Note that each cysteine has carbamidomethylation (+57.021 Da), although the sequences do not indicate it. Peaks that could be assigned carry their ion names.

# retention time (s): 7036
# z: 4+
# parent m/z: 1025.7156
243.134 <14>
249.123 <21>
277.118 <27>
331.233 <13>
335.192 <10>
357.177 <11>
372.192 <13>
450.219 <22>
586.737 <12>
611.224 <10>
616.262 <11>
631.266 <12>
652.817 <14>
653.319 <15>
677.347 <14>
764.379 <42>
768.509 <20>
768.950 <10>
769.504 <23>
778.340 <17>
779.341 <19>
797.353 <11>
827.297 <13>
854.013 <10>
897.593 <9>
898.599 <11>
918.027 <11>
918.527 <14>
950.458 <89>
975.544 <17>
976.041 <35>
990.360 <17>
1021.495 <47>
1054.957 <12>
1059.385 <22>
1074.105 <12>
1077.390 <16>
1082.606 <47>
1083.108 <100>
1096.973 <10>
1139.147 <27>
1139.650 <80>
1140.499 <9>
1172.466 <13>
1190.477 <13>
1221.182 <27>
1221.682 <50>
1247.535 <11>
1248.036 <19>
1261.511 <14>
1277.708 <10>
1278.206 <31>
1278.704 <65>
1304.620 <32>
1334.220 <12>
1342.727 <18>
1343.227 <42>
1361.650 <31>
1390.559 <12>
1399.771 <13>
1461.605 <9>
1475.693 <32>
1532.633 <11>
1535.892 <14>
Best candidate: no peptide assigned

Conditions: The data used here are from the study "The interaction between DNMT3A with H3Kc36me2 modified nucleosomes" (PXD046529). Taxon: Homo sapiens. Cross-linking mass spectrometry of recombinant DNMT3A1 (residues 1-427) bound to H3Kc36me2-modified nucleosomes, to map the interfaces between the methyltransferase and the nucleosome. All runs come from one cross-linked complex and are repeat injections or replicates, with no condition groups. Digested with trypsin. The instrument was Orbitrap Fusion Lumos.